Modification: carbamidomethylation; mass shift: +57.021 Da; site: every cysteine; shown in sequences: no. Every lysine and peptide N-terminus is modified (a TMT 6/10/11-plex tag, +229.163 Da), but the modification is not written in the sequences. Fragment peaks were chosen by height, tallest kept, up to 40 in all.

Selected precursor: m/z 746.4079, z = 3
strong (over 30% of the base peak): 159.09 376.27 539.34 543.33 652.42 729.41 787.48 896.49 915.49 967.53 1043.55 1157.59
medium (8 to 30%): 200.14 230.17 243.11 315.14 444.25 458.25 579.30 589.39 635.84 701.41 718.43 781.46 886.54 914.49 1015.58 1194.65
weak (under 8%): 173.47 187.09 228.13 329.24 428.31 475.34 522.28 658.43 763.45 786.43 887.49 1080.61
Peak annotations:
376.27,y1 +K
539.34,y2 +Y
652.42,y3 +L
781.46,y4 +E
896.49,y5 +D
967.53,y6 +A
1080.61,y7 +I
1194.65,y8 +N
329.24,b1 +V
428.31,b2 +V
543.33,b3 +D
729.41,b4 +W
915.49,b5 +W
1043.55,b6 +Q
1157.59,b7 +N
763.45,y4-H2O
701.41,a4
887.49,a5
200.14,internal NI-CO
228.13,internal NI
243.11,internal QN
315.14,internal WQ
159.09,imm(W)
230.17,whole tag
Sequence: VVDWWQNIADELYK (0.90)
Mods: only the fixed ones; Molecular formula: C100[13C]8H159N21[15N]2O28; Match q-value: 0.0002; Protein match: Alpha-glucuronidase (aguA, G0S1X2); Residues: 280-293; Organism: Chaetomium thermophilum; Residues whose order the peaks leave open: none
Probably co-isolated: TITLEVESSDTIENVK/3 at m/z 746.08, with y2 475.34, y3 589.39, b4 658.43, y4 718.43, b5 787.48, b6 886.54, b7 1015.58

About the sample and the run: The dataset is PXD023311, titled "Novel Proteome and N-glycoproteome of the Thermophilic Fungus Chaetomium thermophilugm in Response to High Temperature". Taxonomy: Thermochaetoides thermophila. Recorded for this sample: strain: CGMCC 3.17990; material: mycelium; medium: CCM medium; time: 3 days growth; temperature: 30, 50 and 55 °C mixed in one TMT set; fraction: 9. The protease here was trypsin. Note that the data were acquired on Q Exactive Plus with HCD fragmentation.